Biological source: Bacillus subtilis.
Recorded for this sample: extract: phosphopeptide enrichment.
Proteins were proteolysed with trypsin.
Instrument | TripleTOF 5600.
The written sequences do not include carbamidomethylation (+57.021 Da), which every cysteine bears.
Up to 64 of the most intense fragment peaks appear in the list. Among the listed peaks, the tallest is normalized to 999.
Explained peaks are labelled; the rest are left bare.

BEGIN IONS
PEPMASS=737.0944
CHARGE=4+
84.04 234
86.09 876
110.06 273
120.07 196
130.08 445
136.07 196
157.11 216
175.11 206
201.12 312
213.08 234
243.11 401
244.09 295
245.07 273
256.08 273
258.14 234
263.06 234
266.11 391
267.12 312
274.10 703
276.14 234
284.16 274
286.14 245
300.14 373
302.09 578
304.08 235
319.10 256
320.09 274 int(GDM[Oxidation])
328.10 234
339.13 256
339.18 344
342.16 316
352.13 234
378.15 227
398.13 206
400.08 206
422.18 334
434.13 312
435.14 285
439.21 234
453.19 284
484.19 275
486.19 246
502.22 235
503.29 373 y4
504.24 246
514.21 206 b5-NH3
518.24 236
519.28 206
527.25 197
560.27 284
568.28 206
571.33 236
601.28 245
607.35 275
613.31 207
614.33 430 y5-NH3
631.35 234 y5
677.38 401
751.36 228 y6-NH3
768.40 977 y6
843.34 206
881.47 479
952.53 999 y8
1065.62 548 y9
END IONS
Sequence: NGMDLADEVGDETTGDM[Oxidation]LLAIHQNIEK - speculative, 30%; NGM[Oxidation]DLADEVGDETTGDMLLAIHQNIEK - speculative, 30%
Too few site-determining ions to place the modification firmly.